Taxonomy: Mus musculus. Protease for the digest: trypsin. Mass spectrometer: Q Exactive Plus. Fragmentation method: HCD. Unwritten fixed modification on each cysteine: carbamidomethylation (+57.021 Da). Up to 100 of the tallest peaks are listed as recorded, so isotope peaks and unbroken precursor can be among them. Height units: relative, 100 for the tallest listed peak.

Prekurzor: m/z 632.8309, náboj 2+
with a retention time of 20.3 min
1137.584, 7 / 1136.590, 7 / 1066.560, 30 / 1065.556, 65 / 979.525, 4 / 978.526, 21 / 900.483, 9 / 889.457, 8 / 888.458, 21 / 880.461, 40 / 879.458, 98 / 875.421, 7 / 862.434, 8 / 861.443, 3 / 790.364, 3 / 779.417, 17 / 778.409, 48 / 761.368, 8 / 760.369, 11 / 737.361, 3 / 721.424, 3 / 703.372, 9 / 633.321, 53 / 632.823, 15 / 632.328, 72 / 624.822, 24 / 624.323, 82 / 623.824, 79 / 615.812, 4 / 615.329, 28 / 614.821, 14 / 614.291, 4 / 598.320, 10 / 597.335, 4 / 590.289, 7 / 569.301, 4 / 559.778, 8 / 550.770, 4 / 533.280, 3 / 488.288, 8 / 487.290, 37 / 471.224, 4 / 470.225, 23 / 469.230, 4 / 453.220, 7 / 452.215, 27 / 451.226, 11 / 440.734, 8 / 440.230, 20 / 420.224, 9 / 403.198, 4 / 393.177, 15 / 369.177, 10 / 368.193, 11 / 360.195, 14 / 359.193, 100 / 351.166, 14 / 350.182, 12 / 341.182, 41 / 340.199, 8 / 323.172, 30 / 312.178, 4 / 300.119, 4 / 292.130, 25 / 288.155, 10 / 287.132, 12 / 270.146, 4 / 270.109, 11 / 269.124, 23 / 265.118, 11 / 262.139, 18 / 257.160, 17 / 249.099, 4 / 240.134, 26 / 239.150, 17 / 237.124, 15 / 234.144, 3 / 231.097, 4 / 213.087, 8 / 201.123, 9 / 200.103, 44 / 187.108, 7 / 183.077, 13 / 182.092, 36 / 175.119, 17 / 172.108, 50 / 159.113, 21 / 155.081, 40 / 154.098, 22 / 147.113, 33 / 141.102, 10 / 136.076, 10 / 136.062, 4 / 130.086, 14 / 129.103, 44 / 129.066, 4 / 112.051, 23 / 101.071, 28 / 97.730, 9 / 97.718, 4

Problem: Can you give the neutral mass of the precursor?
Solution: First m/z − 1.00728, then × 2: 1263.647 Da.

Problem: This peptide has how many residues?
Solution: A total of 11 residues.

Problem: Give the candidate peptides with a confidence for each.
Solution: QASVTYQKPDK [very strong, 99%]

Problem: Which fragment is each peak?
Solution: 101.071: a1, 129.103: y1-H2O, 130.086: y1-NH3, 136.076: imm(Y), 147.113: y1, 159.113: internal SV-CO, 172.108: a2, 182.092: b2-H2O, 183.077: b2-NH3, 187.108: internal SV, 200.103: b2, 201.123: internal VT, 213.087: internal PD, 237.124: internal TY-CO, 257.160: internal QK, 262.139: y2, 265.118: internal TY, 269.124: b3-H2O, 270.109: b3-NH3, 270.146: internal SVT-H2O, 287.132: b3, 288.155: internal SVT, 292.130: internal YQ, 341.182: y3-H2O, 359.193: y3, 360.195: y3+i, 368.193: b4-H2O, 369.177: b4-NH3, 393.177: internal TYQ, 420.224: internal YQK, 440.230: y7^2, 440.734: y7^2+i, 470.225: b5-NH3, 471.224: b5-NH3+i, 487.290: y4, 533.280: y9^2, 550.770: b10-H2O^2, 559.778: b10^2, 597.335: y5-H2O, 598.320: y5-NH3, 623.824: parent-H2O^2, 624.323: parent-H2O^2+i, 624.822: parent-H2O^2+2i, 760.369: b7-H2O, 761.368: b7-H2O+i, 778.409: y6, 779.417: y6+i, 861.443: y7-H2O, 862.434: y7-NH3, 879.458: y7, 880.461: y7+i, 888.458: b8-H2O, 889.457: b8-H2O+i, 978.526: y8, 979.525: y8+i, 1065.556: y9, 1066.560: y9+i, 1136.590: y10, 1137.584: y10+i